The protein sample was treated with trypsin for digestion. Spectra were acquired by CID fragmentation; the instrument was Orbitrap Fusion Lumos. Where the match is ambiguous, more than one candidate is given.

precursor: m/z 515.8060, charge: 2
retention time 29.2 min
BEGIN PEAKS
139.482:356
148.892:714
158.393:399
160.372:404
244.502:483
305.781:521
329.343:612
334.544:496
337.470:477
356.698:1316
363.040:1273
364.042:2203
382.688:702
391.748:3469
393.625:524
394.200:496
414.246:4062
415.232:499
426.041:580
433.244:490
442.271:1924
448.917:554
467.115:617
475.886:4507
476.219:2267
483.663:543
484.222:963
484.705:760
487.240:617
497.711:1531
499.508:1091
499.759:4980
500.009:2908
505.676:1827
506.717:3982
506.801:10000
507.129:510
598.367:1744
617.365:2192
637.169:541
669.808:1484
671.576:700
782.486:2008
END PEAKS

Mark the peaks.
414.246  y4
598.367  y5
782.486  y6
391.748  y6 2+
442.271  y7 2+
433.244  b3
617.365  b4
415.232  b3-H2O
506.801  parent-H2O 2+

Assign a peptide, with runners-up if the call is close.
FTK[Propionyl]K[Propionyl]PAAR (90%)

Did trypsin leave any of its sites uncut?
No missed sites.

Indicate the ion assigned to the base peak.
mz=506.801; ion=parent-H2O 2+; description=the whole peptide after loss of water

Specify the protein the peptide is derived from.
DNA-directed RNA polymerase subunit Rpo6 (rpoK, A0A060HNC6, Nitrososphaera viennensis), residues 6 to 13.

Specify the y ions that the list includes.
y4, y5, y6 and y7.